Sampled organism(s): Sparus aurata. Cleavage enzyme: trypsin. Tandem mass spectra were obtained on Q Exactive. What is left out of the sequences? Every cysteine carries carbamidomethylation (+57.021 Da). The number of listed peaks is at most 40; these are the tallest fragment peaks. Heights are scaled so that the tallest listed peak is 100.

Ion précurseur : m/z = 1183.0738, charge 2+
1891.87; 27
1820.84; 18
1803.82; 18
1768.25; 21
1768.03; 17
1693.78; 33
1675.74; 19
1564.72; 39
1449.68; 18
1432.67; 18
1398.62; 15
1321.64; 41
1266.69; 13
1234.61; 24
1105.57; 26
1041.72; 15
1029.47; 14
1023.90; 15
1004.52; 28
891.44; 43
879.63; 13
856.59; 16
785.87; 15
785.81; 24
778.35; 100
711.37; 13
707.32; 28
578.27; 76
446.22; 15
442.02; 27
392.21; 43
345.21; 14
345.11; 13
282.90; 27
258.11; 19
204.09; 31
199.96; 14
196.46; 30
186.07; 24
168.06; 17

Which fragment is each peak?
392.21 (y4), 578.27 (y6 +GE), 707.32 (y7 +E), 778.35 (y8 +A), 891.44 (y9 +L), 1004.52 (y10 +L), 1105.57 (y11 +T), 1234.61 (y12 +E), 1321.64 (y13 +S), 1564.72 (y15 +DQ), 1820.84 (y17 +QQ), 1891.87 (y18 +A), 1432.67 (y14-NH3), 1803.82 (y17-NH3), 258.11 (int(AEG))

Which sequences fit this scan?
VVSSTAQQDQSETLLAEGEGSTK
Conf.: 99%

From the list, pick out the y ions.
y4, y6, y7, y8, y9, y10, y11, y12, y13, y15, y17 and y18.

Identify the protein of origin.
Golgi-specific brefeldin A-resistance guanine nucleotide exchange factor 1 (GBF1, A0A671UFB0), residues 595 to 617.

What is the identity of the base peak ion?
The signal at m/z 778.35 is annotated y8: the last 8 residues (AEGEGSTK), charge 1+.